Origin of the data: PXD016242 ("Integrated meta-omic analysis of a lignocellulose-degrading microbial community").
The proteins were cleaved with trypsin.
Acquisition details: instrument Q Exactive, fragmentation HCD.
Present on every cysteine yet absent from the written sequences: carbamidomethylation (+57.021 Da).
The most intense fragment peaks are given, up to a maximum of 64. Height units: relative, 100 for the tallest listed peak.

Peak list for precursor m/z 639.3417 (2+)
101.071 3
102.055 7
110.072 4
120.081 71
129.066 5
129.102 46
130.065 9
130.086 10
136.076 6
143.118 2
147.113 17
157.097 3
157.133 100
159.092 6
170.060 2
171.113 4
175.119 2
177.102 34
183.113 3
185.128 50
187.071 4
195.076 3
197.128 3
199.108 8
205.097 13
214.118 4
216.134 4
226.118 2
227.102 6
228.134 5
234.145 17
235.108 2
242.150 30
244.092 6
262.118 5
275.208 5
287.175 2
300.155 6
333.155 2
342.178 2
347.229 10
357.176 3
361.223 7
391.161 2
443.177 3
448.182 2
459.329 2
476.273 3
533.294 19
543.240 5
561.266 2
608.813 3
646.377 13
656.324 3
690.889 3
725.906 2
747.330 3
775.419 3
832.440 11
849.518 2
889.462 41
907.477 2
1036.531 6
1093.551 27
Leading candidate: ALGFGGEIGEISK (secure)
Molecular formula: C57H92N14O19; Precursor error: +2.0 ppm; Intensity explained: 81%; Bonds covered: 11 of 12; Species: Acetivibrio thermocellus
Identified fragments: 147.113 y1, 234.145 y2, 347.229 y3, 476.273 y4, 533.294 y5, 646.377 y6, 775.419 y7, 832.440 y8, 889.462 y9, 1036.531 y10, 1093.551 y11, 185.128 b2, 242.150 b3, 129.102 y1-H2O, 130.086 y1-NH3, 216.134 y2-H2O, 157.133 a2, 143.118 int LG-CO, 171.113 int LG, 177.102 int GF-CO, 187.071 int GE, 205.097 int GF, 244.092 int GGE, 262.118 int GFG, 300.155 int GEI, 357.176 int GGEI, 391.161 int FGGE, 102.055 imm(E), 120.081 imm(F)